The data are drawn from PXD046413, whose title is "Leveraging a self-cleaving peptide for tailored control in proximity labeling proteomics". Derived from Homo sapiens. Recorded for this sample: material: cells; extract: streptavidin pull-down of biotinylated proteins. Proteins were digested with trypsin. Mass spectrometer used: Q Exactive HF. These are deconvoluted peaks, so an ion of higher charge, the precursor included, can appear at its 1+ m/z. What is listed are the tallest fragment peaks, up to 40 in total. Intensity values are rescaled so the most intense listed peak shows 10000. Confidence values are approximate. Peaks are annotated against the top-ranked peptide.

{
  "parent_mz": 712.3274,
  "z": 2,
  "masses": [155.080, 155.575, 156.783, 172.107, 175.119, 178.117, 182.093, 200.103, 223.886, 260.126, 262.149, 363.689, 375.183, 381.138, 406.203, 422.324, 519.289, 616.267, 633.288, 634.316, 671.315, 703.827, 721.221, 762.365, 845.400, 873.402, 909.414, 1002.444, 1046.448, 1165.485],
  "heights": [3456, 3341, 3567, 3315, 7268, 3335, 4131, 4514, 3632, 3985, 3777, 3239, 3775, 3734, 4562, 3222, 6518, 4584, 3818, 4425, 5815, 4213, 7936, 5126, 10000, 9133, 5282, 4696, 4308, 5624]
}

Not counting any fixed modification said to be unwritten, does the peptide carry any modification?
Yes, namely oxidation on M6.

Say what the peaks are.
y1	175.119
y2	262.149
y4	406.203
y5	519.289
y6	634.316
y7	762.365
y8	909.414
b2	200.103
b2-18	182.093
a2	172.107

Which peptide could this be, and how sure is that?
QAESVM(ox)QDLGSSR - 99%

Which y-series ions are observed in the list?
y1, y2, y4, y5, y6, y7 and y8.

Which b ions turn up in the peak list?
b2.

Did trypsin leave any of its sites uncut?
Zero missed sites.